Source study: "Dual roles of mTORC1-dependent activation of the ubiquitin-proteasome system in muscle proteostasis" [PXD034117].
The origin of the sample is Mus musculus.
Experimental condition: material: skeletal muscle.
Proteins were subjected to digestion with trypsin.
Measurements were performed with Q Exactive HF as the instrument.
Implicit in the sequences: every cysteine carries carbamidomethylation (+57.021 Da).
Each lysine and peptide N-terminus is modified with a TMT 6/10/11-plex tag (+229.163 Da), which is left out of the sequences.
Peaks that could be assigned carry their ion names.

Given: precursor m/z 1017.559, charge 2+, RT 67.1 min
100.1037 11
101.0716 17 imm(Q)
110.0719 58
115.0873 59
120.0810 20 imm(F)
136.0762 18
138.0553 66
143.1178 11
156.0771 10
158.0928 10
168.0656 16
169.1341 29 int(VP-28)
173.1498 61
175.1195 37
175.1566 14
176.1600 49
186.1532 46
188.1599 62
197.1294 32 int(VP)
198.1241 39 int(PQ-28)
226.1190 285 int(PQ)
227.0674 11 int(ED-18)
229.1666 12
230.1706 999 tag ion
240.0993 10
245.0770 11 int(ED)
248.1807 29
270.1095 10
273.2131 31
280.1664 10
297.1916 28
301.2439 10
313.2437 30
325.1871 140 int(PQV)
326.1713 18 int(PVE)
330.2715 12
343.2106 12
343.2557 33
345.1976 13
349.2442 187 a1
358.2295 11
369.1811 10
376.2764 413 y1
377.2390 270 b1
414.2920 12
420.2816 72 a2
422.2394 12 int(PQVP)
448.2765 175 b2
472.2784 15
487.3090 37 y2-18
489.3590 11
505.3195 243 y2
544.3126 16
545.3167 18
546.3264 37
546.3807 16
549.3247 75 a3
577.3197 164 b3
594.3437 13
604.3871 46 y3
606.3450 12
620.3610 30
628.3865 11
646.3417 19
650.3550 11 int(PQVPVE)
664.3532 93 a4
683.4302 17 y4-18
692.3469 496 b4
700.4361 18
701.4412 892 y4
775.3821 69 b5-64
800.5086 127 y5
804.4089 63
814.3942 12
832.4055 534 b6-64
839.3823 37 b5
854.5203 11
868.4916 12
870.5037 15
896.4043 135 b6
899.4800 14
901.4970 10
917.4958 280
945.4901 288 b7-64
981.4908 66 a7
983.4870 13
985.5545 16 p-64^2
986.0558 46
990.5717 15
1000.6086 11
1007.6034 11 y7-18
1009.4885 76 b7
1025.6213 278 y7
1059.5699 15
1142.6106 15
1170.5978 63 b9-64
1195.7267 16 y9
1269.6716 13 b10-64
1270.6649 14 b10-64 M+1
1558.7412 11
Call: FAEDM(ox)GIPQVPVEK
Match probability: 0.99
Chemical formula: C86[13C]8H150N18[15N]2O27S
Theoretical neutral mass: 2033.0909 Da
Cleavages seen: 12 of 13
Source protein: Isoaspartyl peptidase/L-asparaginase (Asrgl1, Q8C0M9)
Location: 142-155
Protein's organism: Mus musculus
Neutral mass: 2033.103 Da
Order taken from the database: P8-Q9